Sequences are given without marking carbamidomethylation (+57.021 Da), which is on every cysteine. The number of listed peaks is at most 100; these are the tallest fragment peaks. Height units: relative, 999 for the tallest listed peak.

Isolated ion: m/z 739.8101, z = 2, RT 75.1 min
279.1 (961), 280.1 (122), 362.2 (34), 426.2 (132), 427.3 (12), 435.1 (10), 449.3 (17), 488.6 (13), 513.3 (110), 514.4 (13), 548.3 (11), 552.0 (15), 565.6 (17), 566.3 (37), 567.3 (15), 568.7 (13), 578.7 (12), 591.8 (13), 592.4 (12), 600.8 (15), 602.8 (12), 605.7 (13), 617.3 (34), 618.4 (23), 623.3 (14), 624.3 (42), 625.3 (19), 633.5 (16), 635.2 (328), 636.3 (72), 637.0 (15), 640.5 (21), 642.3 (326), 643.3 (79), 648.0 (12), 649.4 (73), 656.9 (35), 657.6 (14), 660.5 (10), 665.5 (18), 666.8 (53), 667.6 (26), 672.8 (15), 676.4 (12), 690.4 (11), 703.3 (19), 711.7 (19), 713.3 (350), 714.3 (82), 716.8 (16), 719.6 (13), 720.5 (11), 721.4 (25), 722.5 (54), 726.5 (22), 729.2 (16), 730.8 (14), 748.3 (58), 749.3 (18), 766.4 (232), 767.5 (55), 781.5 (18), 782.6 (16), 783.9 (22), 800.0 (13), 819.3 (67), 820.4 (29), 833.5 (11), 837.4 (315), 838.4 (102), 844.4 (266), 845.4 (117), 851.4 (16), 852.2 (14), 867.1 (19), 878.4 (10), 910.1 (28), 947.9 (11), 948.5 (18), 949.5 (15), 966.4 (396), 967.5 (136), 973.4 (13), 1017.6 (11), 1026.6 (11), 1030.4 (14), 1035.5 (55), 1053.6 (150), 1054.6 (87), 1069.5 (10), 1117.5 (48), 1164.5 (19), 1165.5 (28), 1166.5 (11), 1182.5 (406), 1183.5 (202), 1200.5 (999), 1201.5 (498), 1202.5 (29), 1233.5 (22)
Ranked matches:
1. FVDSGEMAESFPY 99%
PTMs: none | Monoisotopic mass: 1477.6071 Da | Mass error: -1.0 ppm | Explained intensity: 84% | Bond coverage: 7 of 12 | Protein: Histone acetyltransferase p300 (EP300, Q09472) | Location: 1343-1355 | Taxon: Homo sapiens | Neutral mass: 1477.606 Da | Cleavage: one end was not made by the enzyme
Fragment assignments:
m/z 279.1: y2
m/z 362.2: b3
m/z 426.2: y3
m/z 427.3: y3 isotope
m/z 513.3: y4
m/z 514.4: y4 isotope
m/z 617.3: b6-H2O
m/z 624.3: y5-H2O
m/z 625.3: y5-H2O isotope
m/z 635.2: b6
m/z 636.3: b6 isotope
m/z 642.3: y5
m/z 643.3: y5 isotope
m/z 713.3: y6
m/z 714.3: y6 isotope
m/z 748.3: b7-H2O
m/z 749.3: b7-H2O isotope
m/z 766.4: b7
m/z 767.5: b7 isotope
m/z 819.3: b8-H2O
m/z 837.4: b8
m/z 838.4: b8 isotope
m/z 844.4: y7
m/z 845.4: y7 isotope
m/z 966.4: b9
m/z 967.5: b9 isotope
m/z 1035.5: b10-H2O
m/z 1053.6: b10
m/z 1054.6: b10 isotope
m/z 1117.5: y10
m/z 1182.5: b11-H2O
m/z 1183.5: b11-H2O isotope
m/z 1200.5: b11
m/z 1201.5: b11 isotope

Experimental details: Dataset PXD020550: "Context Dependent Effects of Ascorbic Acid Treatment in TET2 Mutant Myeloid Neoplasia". Sample organism: Homo sapiens. The peptides come from proteins digested with trypsin. Mass spectrometer: LTQ Orbitrap Elite. Fragmentation method: CID. The fragment scans are low resolution (about ±0.5 m/z).